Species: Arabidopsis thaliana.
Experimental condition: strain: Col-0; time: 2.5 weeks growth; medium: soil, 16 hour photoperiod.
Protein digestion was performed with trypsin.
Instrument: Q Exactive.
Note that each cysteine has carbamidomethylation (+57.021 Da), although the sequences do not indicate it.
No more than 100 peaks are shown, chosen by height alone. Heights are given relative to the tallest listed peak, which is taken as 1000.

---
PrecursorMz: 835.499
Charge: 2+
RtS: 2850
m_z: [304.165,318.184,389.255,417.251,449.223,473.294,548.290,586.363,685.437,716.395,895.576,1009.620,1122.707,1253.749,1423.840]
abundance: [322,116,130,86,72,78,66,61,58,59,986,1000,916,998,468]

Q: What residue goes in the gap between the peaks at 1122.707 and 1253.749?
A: Gap 131.042: methionine (M), residue mass 131.040.

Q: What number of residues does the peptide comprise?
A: Peptide length = 15 residues.

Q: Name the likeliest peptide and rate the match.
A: {"VFGLMINPLVLQGIR": "confident"}

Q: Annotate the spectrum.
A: 304.165: b3 | 318.184: internal FGL | 389.255: a4 | 417.251: b4 | 449.223: internal FGLM | 473.294: y4 | 548.290: b5 | 586.363: y5 | 685.437: y6 | 895.576: y8 | 1009.620: y9 | 1122.707: y10 | 1253.749: y11 | 1423.840: y13

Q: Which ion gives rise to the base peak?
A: m/z: 1009.620 | Ion: y9 | Description: the last 9 residues (NPLVLQGIR), charge 1+

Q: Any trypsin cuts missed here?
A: Zero.

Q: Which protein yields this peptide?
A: Pyruvate, phosphate dikinase regulatory protein 1, chloroplastic (RP1, O49562), residues 312 to 326 (other genes whose proteins hold it: 1).

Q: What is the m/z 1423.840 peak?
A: m/z 1423.840 represents y13, namely the last 13 residues (GLMINPLVLQGIR), charge 1+.